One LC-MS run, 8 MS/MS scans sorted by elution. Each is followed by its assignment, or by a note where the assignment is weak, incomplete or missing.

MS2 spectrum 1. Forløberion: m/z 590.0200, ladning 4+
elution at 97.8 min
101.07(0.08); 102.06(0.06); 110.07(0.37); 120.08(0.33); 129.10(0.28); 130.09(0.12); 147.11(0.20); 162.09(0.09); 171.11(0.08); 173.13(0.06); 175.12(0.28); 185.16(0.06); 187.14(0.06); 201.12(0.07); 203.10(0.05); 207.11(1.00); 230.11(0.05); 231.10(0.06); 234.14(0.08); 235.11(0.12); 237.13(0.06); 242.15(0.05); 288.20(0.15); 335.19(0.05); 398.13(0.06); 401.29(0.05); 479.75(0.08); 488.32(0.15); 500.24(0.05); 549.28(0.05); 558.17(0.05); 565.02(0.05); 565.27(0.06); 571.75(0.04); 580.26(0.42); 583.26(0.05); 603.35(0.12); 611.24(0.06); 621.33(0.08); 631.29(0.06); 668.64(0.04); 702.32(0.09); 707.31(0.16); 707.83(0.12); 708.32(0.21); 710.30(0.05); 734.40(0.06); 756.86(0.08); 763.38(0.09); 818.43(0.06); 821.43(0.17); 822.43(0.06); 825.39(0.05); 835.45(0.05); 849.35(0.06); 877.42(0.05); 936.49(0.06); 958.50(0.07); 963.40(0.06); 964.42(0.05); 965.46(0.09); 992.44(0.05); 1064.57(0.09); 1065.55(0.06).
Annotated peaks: 147.11 [y1], 234.14 [y2], 335.19 [y3], 621.33 [y6], 734.40 [y7], 821.43 [y8], 958.50 [y9], 479.75 [y9 2+], 756.86 [y14 2+], 825.39 [y15 2+], 708.32 [y19 3+], 235.11 [b2], 129.10 [y1-H2O], 130.09 [y1-NH3], 207.11 [a2], 173.13 [SI-CO internal], 201.12 [SI internal], 203.10 [TE-CO internal], 230.11 [QT internal], 231.10 [TE internal], 237.13 [HV internal], 101.07 [Q immonium], 102.06 [E immonium], 110.07 [H immonium], 120.08 [F immonium]
Candidate sequences:
  SFTEENHVSAC(cam)HHSISAQTSK: secure, 99%
Elemental formula: C97H149N31O36S | Monoisotopic mass: 2356.0502 Da | Species: Homo sapiens | Measured neutral mass: 2356.051 Da

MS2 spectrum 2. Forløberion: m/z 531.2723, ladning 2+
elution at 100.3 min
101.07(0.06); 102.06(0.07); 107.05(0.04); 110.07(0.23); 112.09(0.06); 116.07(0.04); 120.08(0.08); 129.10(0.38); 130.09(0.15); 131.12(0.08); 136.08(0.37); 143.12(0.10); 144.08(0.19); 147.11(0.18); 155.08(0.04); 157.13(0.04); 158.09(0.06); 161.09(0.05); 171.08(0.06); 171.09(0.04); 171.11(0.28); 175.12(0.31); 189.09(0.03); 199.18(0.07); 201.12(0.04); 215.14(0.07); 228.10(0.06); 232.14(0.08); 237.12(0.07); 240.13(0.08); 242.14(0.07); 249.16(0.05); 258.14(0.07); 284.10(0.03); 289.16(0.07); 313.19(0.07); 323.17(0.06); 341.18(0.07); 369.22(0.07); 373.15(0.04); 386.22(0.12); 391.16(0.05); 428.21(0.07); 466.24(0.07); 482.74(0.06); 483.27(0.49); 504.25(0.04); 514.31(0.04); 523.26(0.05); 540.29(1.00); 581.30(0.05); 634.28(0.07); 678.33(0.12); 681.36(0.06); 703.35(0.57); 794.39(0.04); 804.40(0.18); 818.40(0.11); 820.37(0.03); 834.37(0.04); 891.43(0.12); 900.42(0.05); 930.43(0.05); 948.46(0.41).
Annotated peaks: 175.12 [y1], 232.14 [y2], 289.16 [y3], 386.22 [y4], 483.27 [y5], 242.14 [y5 2+], 540.29 [y6], 703.35 [y7], 804.40 [y8], 891.43 [y9], 948.46 [y10], 171.11 [b2], 258.14 [b3], 158.09 [y1-NH3], 466.24 [y5-NH3], 523.26 [y6-NH3], 930.43 [y10-H2O], 240.13 [b3-H2O], 341.18 [b4-H2O], 504.25 [b5-H2O], 143.12 [a2], 155.08 [GP internal], 161.09 [ST-CO internal], 171.08 [ST-H2O internal], 189.09 [ST internal], 112.09 [R-NH3 immonium], 136.08 [Y immonium]
Candidate sequences:
  IGSTYGPPGGR: secure, 99%
Elemental formula: C46H72N14O15 | Monoisotopic mass: 1060.5302 Da | Species: Homo sapiens | Measured neutral mass: 1060.530 Da

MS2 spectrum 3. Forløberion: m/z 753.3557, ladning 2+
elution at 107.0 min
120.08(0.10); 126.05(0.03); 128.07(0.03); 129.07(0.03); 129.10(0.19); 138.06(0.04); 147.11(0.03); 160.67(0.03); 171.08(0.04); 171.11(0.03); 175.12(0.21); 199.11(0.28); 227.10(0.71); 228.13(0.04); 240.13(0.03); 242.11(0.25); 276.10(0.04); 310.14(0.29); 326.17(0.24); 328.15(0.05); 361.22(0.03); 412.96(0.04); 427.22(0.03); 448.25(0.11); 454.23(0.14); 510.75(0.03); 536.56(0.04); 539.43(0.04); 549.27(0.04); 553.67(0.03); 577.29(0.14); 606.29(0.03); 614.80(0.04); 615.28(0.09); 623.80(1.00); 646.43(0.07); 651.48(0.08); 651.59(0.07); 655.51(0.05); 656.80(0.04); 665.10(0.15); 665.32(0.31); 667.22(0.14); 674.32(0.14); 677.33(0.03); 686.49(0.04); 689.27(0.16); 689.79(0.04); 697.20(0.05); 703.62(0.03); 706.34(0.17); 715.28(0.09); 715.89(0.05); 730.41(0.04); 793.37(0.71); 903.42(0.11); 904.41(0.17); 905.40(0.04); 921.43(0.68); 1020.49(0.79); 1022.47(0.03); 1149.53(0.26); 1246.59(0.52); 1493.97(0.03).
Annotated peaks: 175.12 [y1], 361.22 [y3], 448.25 [y4], 577.29 [y5], 706.34 [y6], 793.37 [y7], 921.43 [y8], 1020.49 [y9], 510.75 [y9 2+], 1149.53 [y10], 1246.59 [y11], 623.80 [y11 2+], 674.32 [y12 2+], 903.42 [y8-H2O], 614.80 [y11-H2O 2+], 615.28 [y11-NH3 2+], 665.32 [y12-H2O 2+], 242.11 [b3-H2O], 171.11 [TP-CO internal], 199.11 [TP internal], 227.10 [PE internal], 228.13 [VQ internal], 310.14 [TPE-H2O internal], 326.17 [PEV internal], 328.15 [TPE internal], 427.22 [TPEV internal], 454.23 [PEVQ internal]
Candidate sequences:
  ASTPEVQSEQ(deam)SSVR: secure, 99%
Elemental formula: C60H100N18O27 | Monoisotopic mass: 1504.7005 Da | Species: Homo sapiens | Measured neutral mass: 1504.697 Da

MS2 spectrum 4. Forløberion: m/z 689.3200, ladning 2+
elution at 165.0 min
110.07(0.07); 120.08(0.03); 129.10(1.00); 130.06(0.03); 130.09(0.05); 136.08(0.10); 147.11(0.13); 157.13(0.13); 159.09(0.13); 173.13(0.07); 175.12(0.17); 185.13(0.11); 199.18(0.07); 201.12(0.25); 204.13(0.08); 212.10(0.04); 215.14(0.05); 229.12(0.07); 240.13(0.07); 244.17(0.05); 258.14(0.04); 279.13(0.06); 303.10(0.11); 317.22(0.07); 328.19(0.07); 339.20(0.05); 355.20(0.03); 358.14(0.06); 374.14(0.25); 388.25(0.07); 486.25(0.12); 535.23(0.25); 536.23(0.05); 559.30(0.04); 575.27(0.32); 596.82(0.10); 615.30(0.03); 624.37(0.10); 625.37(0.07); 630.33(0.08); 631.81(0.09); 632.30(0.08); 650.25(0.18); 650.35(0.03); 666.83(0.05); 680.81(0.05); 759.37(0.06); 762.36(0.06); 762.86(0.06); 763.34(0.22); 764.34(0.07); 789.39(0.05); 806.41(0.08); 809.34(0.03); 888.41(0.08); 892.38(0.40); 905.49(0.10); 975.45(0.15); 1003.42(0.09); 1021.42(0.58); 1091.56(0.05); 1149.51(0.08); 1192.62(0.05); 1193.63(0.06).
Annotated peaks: 175.12 [y1], 535.23 [y4], 650.25 [y5], 763.34 [y6], 892.38 [y7], 1021.42 [y8], 1149.51 [y9], 575.27 [y9 2+], 631.81 [y10 2+], 229.12 [b2], 486.25 [b4], 615.30 [b5], 1003.42 [y8-H2O], 339.20 [b3-H2O], 201.12 [a2], 680.81 [parent-NH3 2+]
Candidate sequences:
  DLKEELDAC(cam)ER: secure, 99%
Elemental formula: C55H92N16O23S | Monoisotopic mass: 1376.6242 Da | Species: Homo sapiens | Measured neutral mass: 1376.625 Da

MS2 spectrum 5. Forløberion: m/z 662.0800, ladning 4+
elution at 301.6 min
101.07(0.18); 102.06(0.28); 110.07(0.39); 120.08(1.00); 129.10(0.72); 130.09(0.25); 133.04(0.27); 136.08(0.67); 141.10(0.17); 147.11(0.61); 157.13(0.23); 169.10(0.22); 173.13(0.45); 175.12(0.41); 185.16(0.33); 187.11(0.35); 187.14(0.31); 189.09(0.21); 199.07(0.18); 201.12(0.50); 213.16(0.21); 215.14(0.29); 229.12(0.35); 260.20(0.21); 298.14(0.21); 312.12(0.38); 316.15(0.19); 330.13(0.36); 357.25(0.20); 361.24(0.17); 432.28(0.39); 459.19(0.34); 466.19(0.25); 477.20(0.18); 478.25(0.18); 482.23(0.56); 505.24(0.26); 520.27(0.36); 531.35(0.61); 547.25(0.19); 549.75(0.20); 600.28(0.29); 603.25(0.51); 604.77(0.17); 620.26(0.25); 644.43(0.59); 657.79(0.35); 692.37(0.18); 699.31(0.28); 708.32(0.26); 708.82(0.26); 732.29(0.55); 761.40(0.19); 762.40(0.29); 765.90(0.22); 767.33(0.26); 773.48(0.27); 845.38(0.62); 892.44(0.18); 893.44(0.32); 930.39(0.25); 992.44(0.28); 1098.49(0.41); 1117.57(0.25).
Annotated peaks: 147.11 [y1], 260.20 [y2], 361.24 [y3], 432.28 [y4], 531.35 [y5], 644.43 [y6], 773.48 [y7], 482.23 [b4], 692.37 [b6], 520.27 [b9 2+], 600.28 [b10 2+], 657.79 [b11 2+], 708.32 [b12 2+], 129.10 [y1-H2O], 130.09 [y1-NH3], 699.31 [b12-H2O 2+], 992.44 [b17-NH3 2+], 1098.49 [b19-NH3 2+], 102.06 [E immonium], 110.07 [H immonium], 120.08 [F immonium], 133.04 [C(cam) immonium], 708.82 [b12 2+ isotope]
Candidate sequences:
  KESHPLAFEC(cam)DTLDNNEIVATIK selected as M+1: probable, 85%
Elemental formula: C114H182N30O40S | Monoisotopic mass: 2643.2850 Da | Species: Homo sapiens | Measured neutral mass: 2644.291 Da (M+1 peak)

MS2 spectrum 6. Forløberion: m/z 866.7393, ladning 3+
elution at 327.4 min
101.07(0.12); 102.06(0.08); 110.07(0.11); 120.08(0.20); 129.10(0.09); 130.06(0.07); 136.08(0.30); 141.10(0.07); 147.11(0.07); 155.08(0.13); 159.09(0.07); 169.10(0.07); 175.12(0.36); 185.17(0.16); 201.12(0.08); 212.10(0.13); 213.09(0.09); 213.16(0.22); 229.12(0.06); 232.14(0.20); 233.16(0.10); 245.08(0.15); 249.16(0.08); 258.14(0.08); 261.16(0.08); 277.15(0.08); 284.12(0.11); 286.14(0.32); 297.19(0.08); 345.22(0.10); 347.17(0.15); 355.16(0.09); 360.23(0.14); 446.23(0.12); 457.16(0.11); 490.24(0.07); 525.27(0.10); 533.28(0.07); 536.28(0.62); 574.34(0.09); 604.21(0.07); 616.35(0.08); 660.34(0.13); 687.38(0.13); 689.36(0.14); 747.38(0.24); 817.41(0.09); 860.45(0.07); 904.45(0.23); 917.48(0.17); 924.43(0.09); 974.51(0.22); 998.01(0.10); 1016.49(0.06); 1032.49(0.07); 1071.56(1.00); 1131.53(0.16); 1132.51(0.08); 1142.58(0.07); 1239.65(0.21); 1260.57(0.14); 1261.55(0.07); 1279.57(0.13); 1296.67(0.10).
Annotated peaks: 175.12 [y1], 490.24 [y3], 660.34 [y5], 747.38 [y6], 860.45 [y7], 917.48 [y8], 974.51 [y9], 1071.56 [y10], 536.28 [y10 2+], 1239.65 [y12], 1296.67 [y13], 998.01 [y21 2+], 604.21 [b5], 213.09 [b2-H2O], 457.16 [b4-H2O], 102.06 [a1], 141.10 [PA-CO internal], 155.08 [PG internal], 169.10 [PA internal], 201.12 [LS internal], 212.10 [PGG internal], 245.08 [ED internal], 258.14 [GLS internal], 284.12 [EPG internal], 355.16 [PGEA internal], 525.27 [PGEAGL internal], 159.09 [W immonium]
Candidate sequences:
  ETEDEPGEAGLSSGPAPGGLSGLWER: probable, 90%
Elemental formula: C110H168N30O43 | Monoisotopic mass: 2597.1882 Da | Species: Homo sapiens | Measured neutral mass: 2597.196 Da

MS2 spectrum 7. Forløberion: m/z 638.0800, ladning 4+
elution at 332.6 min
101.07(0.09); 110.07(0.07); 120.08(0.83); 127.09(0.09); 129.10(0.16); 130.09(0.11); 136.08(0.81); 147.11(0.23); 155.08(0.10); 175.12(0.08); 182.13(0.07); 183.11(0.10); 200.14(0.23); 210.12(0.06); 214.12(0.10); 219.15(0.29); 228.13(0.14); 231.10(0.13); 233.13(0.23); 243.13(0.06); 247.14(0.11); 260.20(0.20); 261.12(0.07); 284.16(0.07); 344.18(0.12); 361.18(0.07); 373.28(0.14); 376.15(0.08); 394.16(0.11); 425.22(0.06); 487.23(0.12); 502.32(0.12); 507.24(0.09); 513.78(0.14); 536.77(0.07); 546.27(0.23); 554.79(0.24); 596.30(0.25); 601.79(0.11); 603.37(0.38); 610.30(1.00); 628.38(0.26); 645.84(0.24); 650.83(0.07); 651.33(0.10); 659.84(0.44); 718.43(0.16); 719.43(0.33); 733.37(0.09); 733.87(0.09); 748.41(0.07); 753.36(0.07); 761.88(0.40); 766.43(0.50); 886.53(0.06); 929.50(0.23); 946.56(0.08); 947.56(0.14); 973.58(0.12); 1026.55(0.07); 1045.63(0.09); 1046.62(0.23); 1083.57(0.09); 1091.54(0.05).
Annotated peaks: 147.11 [y1], 260.20 [y2], 373.28 [y3], 502.32 [y4], 603.37 [y5], 766.43 [y6], 929.50 [y7], 1026.55 [y8], 513.78 [y8 2+], 1083.57 [y9], 247.14 [b2], 361.18 [b3], 425.22 [b7 2+], 1091.54 [b9], 546.27 [b9 2+], 610.30 [b10 2+], 659.84 [b11 2+], 733.37 [b12 2+], 761.88 [b13 2+], 129.10 [y1-H2O], 130.09 [y1-NH3], 601.79 [b10-NH3 2+], 650.83 [b11-H2O 2+], 651.33 [b11-NH3 2+], 753.36 [b13-NH3 2+], 219.15 [a2], 127.09 [GP-CO internal], 155.08 [GP internal], 200.14 [NL-CO internal], 214.12 [VN internal], 228.13 [NL internal], 231.10 [TE internal], 233.13 [PY-CO internal], 243.13 [EI internal], 261.12 [PY internal], 344.18 [TEI internal], 376.15 [YTE-H2O internal], 394.16 [YTE internal], 507.24 [YTEI internal], 101.07 [Q immonium], 110.07 [H immonium], 120.08 [F immonium], 136.08 [Y immonium]
Candidate sequences:
  FVNLTHHNQQVFGPYYTEILK selected as M+1: probable, 90%
Elemental formula: C120H174N30O32 | Monoisotopic mass: 2547.2910 Da | Species: Homo sapiens | Measured neutral mass: 2548.291 Da (M+1 peak)

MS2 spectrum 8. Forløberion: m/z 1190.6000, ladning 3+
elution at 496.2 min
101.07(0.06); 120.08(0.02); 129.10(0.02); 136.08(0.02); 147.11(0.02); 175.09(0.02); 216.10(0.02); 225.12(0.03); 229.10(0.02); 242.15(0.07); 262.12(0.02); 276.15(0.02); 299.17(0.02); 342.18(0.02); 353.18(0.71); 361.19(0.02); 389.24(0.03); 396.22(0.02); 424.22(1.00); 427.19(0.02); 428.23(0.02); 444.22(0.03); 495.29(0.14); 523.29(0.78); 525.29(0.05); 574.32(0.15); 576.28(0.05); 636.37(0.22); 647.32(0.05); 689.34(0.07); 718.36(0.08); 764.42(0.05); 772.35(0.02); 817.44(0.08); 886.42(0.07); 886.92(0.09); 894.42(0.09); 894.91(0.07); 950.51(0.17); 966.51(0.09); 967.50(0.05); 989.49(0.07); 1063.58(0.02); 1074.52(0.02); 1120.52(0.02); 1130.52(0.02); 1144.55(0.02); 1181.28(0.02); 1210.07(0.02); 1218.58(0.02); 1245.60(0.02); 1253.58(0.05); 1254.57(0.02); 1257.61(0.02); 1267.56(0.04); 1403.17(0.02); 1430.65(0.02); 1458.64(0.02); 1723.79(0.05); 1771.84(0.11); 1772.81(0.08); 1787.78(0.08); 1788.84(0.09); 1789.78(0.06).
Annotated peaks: 147.11 [y1], 276.15 [y2], 389.24 [y3], 574.32 [y5], 689.34 [y6], 817.44 [y7], 989.49 [y9], 1120.52 [y10], 1430.65 [y12], 1771.84 [y15], 886.42 [y15 2+], 1210.07 [y21 2+], 1245.60 [y22 2+], 242.15 [b2], 129.10 [y1-H2O], 225.12 [b2-NH3], 353.18 [b3-NH3], 424.22 [b4-NH3], 523.29 [b5-NH3], 636.37 [b6-NH3], 764.42 [b7-NH3], 950.51 [b8-NH3], 1063.58 [b9-NH3], 101.07 [a1], 216.10 [SQ internal], 229.10 [PM internal], 299.17 [QAV internal], 342.18 [PML internal], 428.23 [LQW internal], 120.08 [F immonium], 136.08 [Y immonium], 886.92 [y15 2+ isotope]
Candidate sequences:
  QLQAVLQWIAASQFN(deam)VPMLYFMGDKDGQLEK: uncertain, 40%
  Q(deam)LQAVLQWIAASQFNVPMLYFMGDKDGQLEK: outside chance, 20%
  QLQAVLQWIAASQ(deam)FNVPMLYFMGDKDGQLEK: outside chance, 20%
  QLQ(deam)AVLQWIAASQFNVPMLYFMGDKDGQLEK: outside chance, 5%
Species: Homo sapiens | Measured neutral mass: 3568.778 Da

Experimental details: Organism(s): Homo sapiens. The peptides result from digestion with trypsin. MS/MS fragmentation: HCD.